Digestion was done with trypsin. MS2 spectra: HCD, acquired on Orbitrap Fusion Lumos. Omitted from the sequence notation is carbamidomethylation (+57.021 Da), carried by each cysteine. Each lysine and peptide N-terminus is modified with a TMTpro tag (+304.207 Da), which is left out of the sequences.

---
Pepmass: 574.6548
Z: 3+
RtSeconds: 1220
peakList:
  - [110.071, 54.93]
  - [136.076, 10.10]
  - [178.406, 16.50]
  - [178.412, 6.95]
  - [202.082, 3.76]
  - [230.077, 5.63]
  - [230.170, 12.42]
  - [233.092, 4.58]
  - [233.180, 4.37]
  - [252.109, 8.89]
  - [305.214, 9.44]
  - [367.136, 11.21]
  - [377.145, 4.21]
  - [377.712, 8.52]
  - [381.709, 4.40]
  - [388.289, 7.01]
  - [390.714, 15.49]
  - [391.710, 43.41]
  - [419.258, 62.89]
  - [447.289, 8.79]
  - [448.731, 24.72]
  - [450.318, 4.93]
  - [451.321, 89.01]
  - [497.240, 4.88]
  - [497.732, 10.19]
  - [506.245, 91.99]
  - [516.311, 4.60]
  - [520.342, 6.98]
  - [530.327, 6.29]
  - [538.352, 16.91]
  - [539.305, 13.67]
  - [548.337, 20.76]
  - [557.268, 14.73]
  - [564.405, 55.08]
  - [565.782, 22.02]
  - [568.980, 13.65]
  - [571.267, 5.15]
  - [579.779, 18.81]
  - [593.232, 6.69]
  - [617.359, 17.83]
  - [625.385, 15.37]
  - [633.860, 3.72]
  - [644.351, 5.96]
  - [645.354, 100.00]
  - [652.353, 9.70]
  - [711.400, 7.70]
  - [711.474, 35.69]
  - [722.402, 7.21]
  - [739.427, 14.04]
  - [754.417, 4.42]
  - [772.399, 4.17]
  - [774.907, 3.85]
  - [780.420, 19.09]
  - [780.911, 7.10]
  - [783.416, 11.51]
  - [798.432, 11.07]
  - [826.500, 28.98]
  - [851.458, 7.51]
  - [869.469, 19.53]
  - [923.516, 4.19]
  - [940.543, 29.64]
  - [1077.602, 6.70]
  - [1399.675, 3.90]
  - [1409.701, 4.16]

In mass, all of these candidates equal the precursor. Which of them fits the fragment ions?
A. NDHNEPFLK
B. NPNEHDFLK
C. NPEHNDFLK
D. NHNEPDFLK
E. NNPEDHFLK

C; NPEHNDFLK.

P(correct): 99%
Peaks accounted for: 110.071 [H immonium] | 202.082 [internal-ND-CO] | 230.077 [internal-ND] | 252.109 [internal-HN] | 305.214 [cleaved tag] | 367.136 [internal-HND] | 377.145 [internal-NDF] | 391.710 [b4 2+] | 419.258 [b1] | 448.731 [b5 2+] | 451.321 [y1] | 497.240 [b6-H2O 2+] | 497.732 [b6-NH3 2+] | 506.245 [b6 2+] | 516.311 [b2] | 539.305 [y6 2+] | 564.405 [y2] | 568.980 [precursor-NH3 3+] | 571.267 [b7-NH3 2+] | 579.779 [b7 2+] | 593.232 [internal-PEHND] | 617.359 [a3] | 645.354 [b3] | 652.353 [y8 2+] | 711.474 [y3] | 826.500 [y4] | 923.516 [y5-NH3] | 940.543 [y5] | 1077.602 [y6]